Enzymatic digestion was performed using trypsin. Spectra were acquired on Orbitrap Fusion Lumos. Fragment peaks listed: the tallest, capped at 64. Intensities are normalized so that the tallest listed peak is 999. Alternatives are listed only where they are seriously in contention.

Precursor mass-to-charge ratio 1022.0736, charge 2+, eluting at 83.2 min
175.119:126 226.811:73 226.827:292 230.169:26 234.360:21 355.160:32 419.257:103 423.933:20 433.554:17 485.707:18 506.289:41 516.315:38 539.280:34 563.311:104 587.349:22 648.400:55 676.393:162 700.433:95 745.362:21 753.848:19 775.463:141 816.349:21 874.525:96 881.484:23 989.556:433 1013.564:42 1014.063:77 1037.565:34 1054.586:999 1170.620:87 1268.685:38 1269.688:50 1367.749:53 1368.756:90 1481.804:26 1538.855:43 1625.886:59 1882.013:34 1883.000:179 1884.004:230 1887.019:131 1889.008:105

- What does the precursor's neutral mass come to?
  In daltons, 2042.133, from (m/z − 1.00728) × 2.

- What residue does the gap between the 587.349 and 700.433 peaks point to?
  The spacing of 113.084 matches leucine or isoleucine (L/I), whose residue mass is 113.084.

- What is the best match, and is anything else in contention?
  #1 (tmtpro)-NSGIVVDPQELALLDR (99%)

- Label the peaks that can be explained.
  175.119: y1
516.315: y4
587.349: y5
700.433: y6
1054.586: y9
1268.685: y11
1367.749: y12
419.257: b1
506.289: b2
563.311: b3
676.393: b4
775.463: b5
874.525: b6
989.556: b7
1037.565: y9-NH3
648.400: a4
1013.564: prec-NH3++
355.160: int. PQE
539.280: int. PQELA
1014.063: prec-NH3++ M+1
1269.688: y11 M+1

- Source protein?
  Lipoprotein (Bd1205, Q6MNN9), residues 58 to 73.